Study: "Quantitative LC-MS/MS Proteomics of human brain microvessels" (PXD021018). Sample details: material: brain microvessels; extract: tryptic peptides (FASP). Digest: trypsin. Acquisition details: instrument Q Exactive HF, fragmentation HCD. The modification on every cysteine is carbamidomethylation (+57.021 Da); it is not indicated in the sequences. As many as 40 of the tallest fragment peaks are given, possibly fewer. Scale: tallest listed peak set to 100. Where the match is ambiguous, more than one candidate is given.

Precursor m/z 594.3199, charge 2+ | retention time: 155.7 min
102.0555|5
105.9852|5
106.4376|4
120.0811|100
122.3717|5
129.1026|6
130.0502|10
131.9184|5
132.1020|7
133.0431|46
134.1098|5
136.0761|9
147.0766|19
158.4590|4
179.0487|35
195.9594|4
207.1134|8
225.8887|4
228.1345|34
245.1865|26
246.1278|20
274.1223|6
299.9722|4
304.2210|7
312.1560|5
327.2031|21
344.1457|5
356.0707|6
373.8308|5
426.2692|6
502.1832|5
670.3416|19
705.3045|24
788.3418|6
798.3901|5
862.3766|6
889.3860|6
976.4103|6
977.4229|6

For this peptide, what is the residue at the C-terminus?
Leucine or isoleucine, L/I.

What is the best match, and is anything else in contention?
VQVVEDICLL (99%)

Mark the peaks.
132.10 y1, 245.19 y2, 228.13 b2, 327.20 b3, 426.27 b4, 670.34 b6, 344.15 internal VED, 102.06 imm. E, 133.04 imm. C(cam)

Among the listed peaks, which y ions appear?
y1 and y2.

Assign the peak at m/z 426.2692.
m/z 426.2692 = b4; the first 4 residues (VQVV), charge 1+.

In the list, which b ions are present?
b2, b3, b4 and b6.

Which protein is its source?
EMILIN-2 (EMILIN2, Q9BXX0), residues 546 to 555.